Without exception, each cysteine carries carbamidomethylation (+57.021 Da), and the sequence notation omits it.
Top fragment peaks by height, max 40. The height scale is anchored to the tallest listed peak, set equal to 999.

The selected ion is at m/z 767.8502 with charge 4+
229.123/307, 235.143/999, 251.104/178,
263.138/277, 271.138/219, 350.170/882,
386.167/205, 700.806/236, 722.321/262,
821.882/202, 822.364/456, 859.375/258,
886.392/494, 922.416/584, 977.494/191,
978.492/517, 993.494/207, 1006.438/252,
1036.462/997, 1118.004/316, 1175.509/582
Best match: SVYVGNVDYGATAEEIEQHFHGCGSVSR (90%)
Calculated monoisotopic mass: 3067.3730 Da; Species: Caenorhabditis elegans
Marked peaks: [(235.143, "int(VY-CO)"), (1036.462, "y19²⁺"), (350.170, "b3"), (1175.509, "y21²⁺"), (886.392, "y15²⁺"), (1118.004, "y20²⁺"), (263.138, "int(VY)"), (722.321, "y7"), (859.375, "y8"), (1006.438, "y9"), (700.806, "y12²⁺"), (271.138, "int(VGN)"), (386.167, "int(GNVD)")]

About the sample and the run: Organism: Caenorhabditis elegans. Conditions of this sample: material: whole animals, neuronal proteins labelled by TurboID; genotype: pan-neuronal pkc-1(A160E) gain of function; pan-neuronal TurboID; time: young adult; extract: streptavidin-enriched proteins, total peptides. The proteins underwent trypsin digestion. Fragmentation was carried out by HCD, with Q Exactive HF as the instrument.